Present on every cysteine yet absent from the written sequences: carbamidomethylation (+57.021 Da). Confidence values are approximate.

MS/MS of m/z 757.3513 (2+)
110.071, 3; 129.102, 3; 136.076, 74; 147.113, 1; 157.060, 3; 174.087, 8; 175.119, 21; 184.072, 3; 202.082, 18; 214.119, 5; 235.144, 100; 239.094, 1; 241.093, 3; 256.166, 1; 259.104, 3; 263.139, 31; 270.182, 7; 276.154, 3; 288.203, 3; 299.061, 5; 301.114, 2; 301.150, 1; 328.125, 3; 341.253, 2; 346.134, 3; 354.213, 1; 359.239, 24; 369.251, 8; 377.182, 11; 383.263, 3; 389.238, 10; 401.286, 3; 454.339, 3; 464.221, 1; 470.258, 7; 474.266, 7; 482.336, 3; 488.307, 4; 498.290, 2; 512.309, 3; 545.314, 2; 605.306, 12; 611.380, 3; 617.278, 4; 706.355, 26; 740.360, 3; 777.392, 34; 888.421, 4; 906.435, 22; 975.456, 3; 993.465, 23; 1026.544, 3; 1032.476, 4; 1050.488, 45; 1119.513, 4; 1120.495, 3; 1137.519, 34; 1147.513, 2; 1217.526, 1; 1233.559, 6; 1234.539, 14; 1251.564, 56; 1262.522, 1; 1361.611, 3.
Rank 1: YVNSGSEATMDAIR
ID confidence: almost certain
Modifications: none
Monoisotopic mass: 1512.6879 Da
Precursor mass error: +0.1 ppm
Explained intensity: 86%
Bond coverage: 12 of 13
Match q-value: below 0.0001
Protein match: Glutamate-1-semialdehyde aminotransferase (Aminomutase), PLP-dependent (FRAAL6024, Q0RD26)
Measured neutral mass: 1512.688 Da
Peak assignments:
110.071, 3 = ?; 129.102, 3 = ?; 136.076, 74 = immonium Y; 147.113, 1 = ?; 157.060, 3 = ?; 174.087, 8 = internal NS-CO; 175.119, 21 = y1; 184.072, 3 = internal NS-H2O; 202.082, 18 = internal NS; 214.119, 5 = internal VN; 235.144, 100 = a2; 239.094, 1 = ?; 241.093, 3 = internal NSG-H2O; 256.166, 1 = ?; 259.104, 3 = internal NSG; 263.139, 31 = b2; 270.182, 7 = ?; 276.154, 3 = ?; 288.203, 3 = y2; 299.061, 5 = ?; 301.114, 2 = ?; 301.150, 1 = internal VNS; 328.125, 3 = ?; 341.253, 2 = ?; 346.134, 3 = internal NSGS; 354.213, 1 = ?; 359.239, 24 = y3; 369.251, 8 = ?; 377.182, 11 = b3; 383.263, 3 = ?; 389.238, 10 = ?; 401.286, 3 = ?; 454.339, 3 = ?; 464.221, 1 = ?; 470.258, 7 = ?; 474.266, 7 = y4; 482.336, 3 = ?; 488.307, 4 = ?; 498.290, 2 = ?; 512.309, 3 = ?; 545.314, 2 = ?; 605.306, 12 = y5; 611.380, 3 = ?; 617.278, 4 = y12-H2O++; 706.355, 26 = y6; 740.360, 3 = ?; 777.392, 34 = y7; 888.421, 4 = y8-H2O; 906.435, 22 = y8; 975.456, 3 = y9-H2O; 993.465, 23 = y9; 1026.544, 3 = ?; 1032.476, 4 = y10-H2O; 1050.488, 45 = y10; 1119.513, 4 = y11-H2O; 1120.495, 3 = y11-NH3; 1137.519, 34 = y11; 1147.513, 2 = ?; 1217.526, 1 = ?; 1233.559, 6 = y12-H2O; 1234.539, 14 = y12-NH3; 1251.564, 56 = y12; 1262.522, 1 = ?; 1361.611, 3 = ?.

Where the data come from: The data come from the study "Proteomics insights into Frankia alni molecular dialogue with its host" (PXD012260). The material is from Frankia alni ACN14a. Experimental condition: strain: ACN14a. The protein sample was treated with trypsin for digestion. Recorded on Q Exactive.